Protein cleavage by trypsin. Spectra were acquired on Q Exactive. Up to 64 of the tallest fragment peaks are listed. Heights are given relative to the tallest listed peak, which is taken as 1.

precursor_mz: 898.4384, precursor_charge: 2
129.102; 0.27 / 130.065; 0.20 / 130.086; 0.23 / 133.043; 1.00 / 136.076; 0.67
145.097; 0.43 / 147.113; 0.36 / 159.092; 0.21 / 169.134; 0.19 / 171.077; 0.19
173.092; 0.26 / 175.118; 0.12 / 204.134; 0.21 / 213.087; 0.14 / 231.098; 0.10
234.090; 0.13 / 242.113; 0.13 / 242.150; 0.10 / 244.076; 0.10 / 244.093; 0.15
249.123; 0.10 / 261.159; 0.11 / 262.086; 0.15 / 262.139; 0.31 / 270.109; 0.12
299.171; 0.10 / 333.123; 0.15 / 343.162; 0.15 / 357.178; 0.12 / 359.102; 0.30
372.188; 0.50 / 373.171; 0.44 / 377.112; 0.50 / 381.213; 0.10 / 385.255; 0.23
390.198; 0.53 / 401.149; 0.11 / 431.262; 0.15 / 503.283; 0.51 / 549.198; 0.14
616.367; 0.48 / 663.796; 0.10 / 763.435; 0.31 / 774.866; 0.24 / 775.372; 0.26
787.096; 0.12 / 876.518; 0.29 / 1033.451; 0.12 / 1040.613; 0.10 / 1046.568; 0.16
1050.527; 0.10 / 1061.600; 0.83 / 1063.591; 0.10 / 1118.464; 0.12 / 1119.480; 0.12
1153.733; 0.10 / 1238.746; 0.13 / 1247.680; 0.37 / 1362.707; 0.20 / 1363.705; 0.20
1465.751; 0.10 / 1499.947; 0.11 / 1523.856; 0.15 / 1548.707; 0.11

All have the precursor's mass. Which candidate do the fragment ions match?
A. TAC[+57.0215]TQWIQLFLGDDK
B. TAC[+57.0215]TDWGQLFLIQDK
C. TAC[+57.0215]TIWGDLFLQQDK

The answer is B.

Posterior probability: 0.99
Annotated peaks: 129.102 y1-H2O, 130.086 y1-NH3, 133.043 Imm-C(cam), 145.097 a2, 147.113 y1, 159.092 Imm-W, 173.092 b2, 234.090 int(C[+57.0215]T-CO), 242.150 int(QL), 244.076 int(C[+57.0215]T-H2O), 244.093 int(QD), 261.159 int(LF), 262.086 int(C[+57.0215]T), 262.139 y2, 299.171 int(GQL), 333.123 b3, 357.178 int(IQD), 359.102 int(C[+57.0215]TD-H2O), 372.188 y3-H2O, 373.171 y3-NH3, 377.112 int(C[+57.0215]TD), 390.198 y3, 503.283 y4, 549.198 b5, 616.367 y5, 763.435 y6, 876.518 y7, 1033.451 b9, 1061.600 y9, 1247.680 y10, 1362.707 y11, 1363.705 y11 isotope